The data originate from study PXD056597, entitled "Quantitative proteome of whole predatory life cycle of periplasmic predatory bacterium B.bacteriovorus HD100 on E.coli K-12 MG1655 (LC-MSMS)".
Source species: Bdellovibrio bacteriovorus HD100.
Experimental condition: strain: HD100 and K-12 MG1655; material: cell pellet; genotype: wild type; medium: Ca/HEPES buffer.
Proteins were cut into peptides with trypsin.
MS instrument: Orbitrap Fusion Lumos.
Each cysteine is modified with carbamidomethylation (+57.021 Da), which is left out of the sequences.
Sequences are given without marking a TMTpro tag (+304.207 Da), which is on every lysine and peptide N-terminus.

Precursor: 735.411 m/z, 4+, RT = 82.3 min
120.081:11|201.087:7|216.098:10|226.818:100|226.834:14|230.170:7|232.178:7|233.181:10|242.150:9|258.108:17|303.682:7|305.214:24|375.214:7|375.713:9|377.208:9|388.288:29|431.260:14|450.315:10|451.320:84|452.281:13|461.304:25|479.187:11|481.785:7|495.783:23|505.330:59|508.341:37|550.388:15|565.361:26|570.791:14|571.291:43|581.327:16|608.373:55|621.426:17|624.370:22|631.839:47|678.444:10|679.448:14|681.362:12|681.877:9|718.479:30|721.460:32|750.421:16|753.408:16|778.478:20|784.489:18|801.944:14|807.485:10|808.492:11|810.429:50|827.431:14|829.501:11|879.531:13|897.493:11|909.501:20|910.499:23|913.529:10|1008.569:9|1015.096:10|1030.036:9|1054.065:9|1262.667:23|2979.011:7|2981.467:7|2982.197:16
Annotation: 120.08 F immonium, 305.21 whole tag, 451.32 y1, 461.30 b2, 479.19 int PDHE, 508.34 y2, 608.37 b3, 621.43 y3, 631.84 y8²⁺, 721.46 b4, 778.48 b5, 784.49 y4, 801.94 y11²⁺, 879.53 b6, 913.53 y5, 1008.57 b7, 1262.67 y8
Matches:
1) GVFIGTESQIIQVPDHEYLGK, probability 0.99
Molecular formula: C122[13C]14H214N28[15N]4O39; Explained intensity: 35%; Backbone bonds with an ion: 13 of 20; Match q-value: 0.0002; From protein: DNA polymerase I (polA, Q6MPP6); Protein positions: 357-377; Protein's organism: Bdellovibrio bacteriovorus; Observed mass: 2937.615 Da; Order taken from the database: G1-V2, S8-I10, I11-V13, P14-H16